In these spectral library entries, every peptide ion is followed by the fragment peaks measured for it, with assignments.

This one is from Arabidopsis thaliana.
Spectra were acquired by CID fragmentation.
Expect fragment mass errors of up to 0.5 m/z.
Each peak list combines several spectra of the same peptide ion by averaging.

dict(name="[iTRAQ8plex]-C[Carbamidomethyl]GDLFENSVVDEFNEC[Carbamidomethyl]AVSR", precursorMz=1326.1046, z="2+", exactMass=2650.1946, peaks=[(1998.97, 71), (1948.28, 210), (1947.27, 254), (1930.83, 82, "b14"), (1902.98, 80), (1902.02, 133), (1756.04, 108), (1754.95, 126), (1736.81, 77, "y15-H2O"), (1671.82, 75), (1670.84, 97, "b12 13C"), (1669.92, 123, "b12"), (1627.75, 121), (1626.78, 111, "y14 13C"), (1625.63, 357, "y14"), (1542.72, 141), (1541.69, 362, "b11 13C"), (1540.58, 755, "b11"), (1514.85, 95), (1512.79, 86), (1511.56, 105, "y13"), (1426.72, 249, "b10 13C"), (1425.80, 225, "b10"), (1424.75, 144, "y12"), (1371.75, 70), (1310.39, 84), (1309.59, 288), (1308.81, 628), (1307.95, 179), (1288.63, 80), (1281.45, 119), (1280.63, 286), (1276.22, 97), (1267.53, 85), (1253.97, 92), (1245.36, 98), (1229.60, 85), (1228.64, 138, "b8 13C"), (1227.53, 250, "b8"), (1226.55, 333, "y10"), (1210.46, 94), (1209.58, 108, "b8-H2O"), (1140.47, 132, "b7"), (1113.52, 154), (1112.47, 687, "y9 13C"), (1111.50, 999, "y9"), (1094.54, 147), (1093.37, 206), (1027.48, 156, "b6 13C"), (1026.49, 277, "b6"), (984.41, 82), (983.39, 109, "y8 13C"), (982.47, 268, "y8"), (974.19, 72), (898.28, 91, "b5 13C"), (897.47, 185, "b5"), (835.37, 93, "y7"), (750.52, 161, "b4"), (706.23, 96), (705.30, 208), (638.21, 108, "b3 13C"), (637.25, 731, "b3"), (636.21, 81), (592.24, 154, "y5")])
Chance of being right: 0.99

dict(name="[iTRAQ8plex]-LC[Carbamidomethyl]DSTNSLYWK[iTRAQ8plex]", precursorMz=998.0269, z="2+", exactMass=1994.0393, peaks=[(1779.00, 113), (1777.96, 274), (1776.95, 340), (1776.09, 198), (1774.93, 182), (1773.96, 73), (1691.98, 633), (1690.86, 795), (1577.76, 354, "y10"), (1546.92, 141), (1545.83, 215, "b10 13C"), (1544.80, 402, "b10"), (1417.73, 144, "y9"), (1358.71, 498, "b9"), (1303.86, 396, "y8 13C"), (1302.71, 808, "y8"), (1272.43, 238), (1222.87, 72), (1180.54, 467), (1177.63, 312, "b8-H2O"), (694.46, 312, "b3 13C"), (693.45, 999, "b3"), (638.51, 76)])
Chance of being right: 0.99

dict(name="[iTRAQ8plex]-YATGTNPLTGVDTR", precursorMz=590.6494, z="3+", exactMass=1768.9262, peaks=[(913.50, 80, "b6 13C"), (912.41, 172, "b6"), (858.50, 170, "y8"), (840.50, 67, "y8-H2O"), (830.37, 90), (738.99, 148, "b12-H2O++"), (697.30, 64, "b4"), (690.58, 233, "b11++"), (682.12, 66), (648.32, 216, "y6"), (640.53, 73), (631.95, 280, "b10-H2O++"), (612.30, 250, "b9++ or a3"), (603.43, 171, "b9-H2O++"), (582.05, 148), (581.01, 150), (579.82, 66), (578.95, 999), (578.01, 223), (574.39, 78), (573.53, 100), (572.56, 183), (570.49, 63), (569.61, 765), (568.49, 101), (567.40, 117), (565.98, 95, "y11++"), (564.08, 58), (563.21, 136), (562.01, 238, "b8++"), (561.24, 77), (560.00, 112), (556.58, 73), (552.97, 94, "b8-H2O++"), (548.28, 127, "y5 13C"), (547.28, 306, "y5"), (540.15, 87), (539.29, 112, "b2"), (538.54, 81), (537.45, 79, "y10++"), (533.36, 66), (505.16, 107, "b7++"), (490.35, 105, "y4"), (487.32, 61), (477.58, 62), (476.31, 77), (475.26, 67), (474.29, 60), (451.17, 79), (448.37, 62), (447.51, 107), (438.61, 59), (434.53, 79), (429.71, 130, "y8++"), (420.92, 87, "y8-H2O++"), (420.02, 80), (415.61, 72), (391.21, 143, "y3"), (390.53, 74), (373.18, 64, "y3-H2O"), (371.43, 80), (323.26, 57), (276.14, 104, "y2"), (274.20, 91, "y5++")])
Chance of being right: 0.99

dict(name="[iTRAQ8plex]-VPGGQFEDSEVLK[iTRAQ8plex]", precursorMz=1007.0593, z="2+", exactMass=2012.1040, peaks=[(1872.05, 16), (1794.17, 34), (1792.86, 41), (1710.97, 58), (1710.01, 128), (1707.85, 21), (1706.93, 17), (1705.89, 32), (1692.99, 10), (1691.87, 20), (1611.84, 277), (1610.80, 730, "y12 13C"), (1609.75, 999, "y12"), (1598.76, 44), (1593.82, 32), (1591.86, 42, "y12-H2O"), (1564.84, 20), (1563.81, 52, "b12 13C"), (1562.82, 83, "b12"), (1512.74, 26, "y11"), (1455.84, 34, "y10"), (1391.61, 45), (1389.69, 19), (1388.57, 12), (1373.79, 24), (1350.58, 22, "b10"), (1305.61, 27), (1270.66, 35, "y8"), (1159.56, 30), (1135.54, 63, "b8 13C"), (1134.64, 112, "b8"), (1070.61, 58), (1047.42, 11), (1046.48, 19), (988.48, 32), (966.86, 11), (953.29, 21), (948.31, 18), (947.46, 27), (900.72, 11), (880.60, 79, "y5 13C"), (879.56, 194, "y5"), (852.12, 11), (843.42, 14), (806.61, 35), (805.65, 170, "y12++"), (756.53, 16), (731.29, 53), (564.46, 44, "y2"), (451.28, 107, "y1"), (405.25, 44), (376.33, 54, "a1")])
Chance of being right: 0.99

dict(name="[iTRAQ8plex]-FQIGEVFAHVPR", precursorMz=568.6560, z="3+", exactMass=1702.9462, peaks=[(1196.86, 67), (1125.50, 106, "b7"), (1011.77, 117), (978.55, 272, "b6"), (977.88, 124), (955.51, 70), (954.43, 83, "y8"), (880.48, 110, "b5 13C"), (879.46, 578, "b5"), (878.40, 117), (825.50, 87, "y7"), (772.18, 124), (771.17, 77), (751.36, 78), (750.53, 120, "b4"), (727.38, 246, "y6 13C"), (726.36, 630, "y6"), (717.42, 111), (716.79, 263, "b10++"), (705.02, 80), (700.40, 197), (693.30, 147, "b3"), (685.04, 134), (682.17, 87), (675.12, 83), (668.01, 157), (667.28, 263, "b9++"), (659.29, 77), (655.92, 83), (654.67, 189), (653.61, 999), (652.01, 153), (650.84, 393), (649.46, 105), (629.65, 68), (620.90, 127), (618.16, 68), (617.13, 106), (612.98, 66), (604.36, 125), (595.90, 75), (590.07, 104), (580.35, 316, "b2"), (579.31, 287, "y5"), (553.97, 76, "y10-H2O++"), (550.87, 88), (544.99, 537), (530.71, 91), (514.02, 88), (510.16, 93), (509.43, 96, "y4 13C"), (508.32, 557, "y4"), (506.72, 115, "y9++"), (489.74, 95, "b6++"), (486.94, 67), (466.70, 98), (452.28, 115, "b1"), (413.25, 393, "y7++"), (375.83, 137, "y10+++ or b4++"), (371.36, 196, "y3"), (363.87, 176, "y6++"), (290.33, 144, "y5++"), (272.15, 231, "y2"), (254.75, 200, "y4++")])
Chance of being right: 0.99